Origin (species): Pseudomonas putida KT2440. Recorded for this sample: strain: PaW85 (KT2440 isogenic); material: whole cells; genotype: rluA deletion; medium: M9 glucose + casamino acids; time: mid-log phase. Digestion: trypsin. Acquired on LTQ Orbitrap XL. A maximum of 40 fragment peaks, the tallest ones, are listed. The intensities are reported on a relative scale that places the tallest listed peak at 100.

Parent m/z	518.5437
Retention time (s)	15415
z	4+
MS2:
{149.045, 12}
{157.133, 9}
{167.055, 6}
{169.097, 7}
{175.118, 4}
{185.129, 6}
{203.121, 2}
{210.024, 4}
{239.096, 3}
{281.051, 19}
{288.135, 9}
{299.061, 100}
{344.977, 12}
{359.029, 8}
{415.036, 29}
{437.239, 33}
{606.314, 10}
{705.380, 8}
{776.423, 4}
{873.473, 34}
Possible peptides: {"ALVTTAAGLMVGIPAVFFHR": "highly likely, 90%"}
Modifications: none
Calculated monoisotopic mass: 2070.1448 Da
Error: +0.4 ppm
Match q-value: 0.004
Species: Pseudomonas putida
Precursor neutral mass: 2070.146 Da
Marked peaks: a2 at 157.13, y1 at 175.12, b2 at 185.13, MVG internal at 288.14, y7++ at 437.24, y4 at 606.31, y5 at 705.38, y6 at 776.42, y7 at 873.47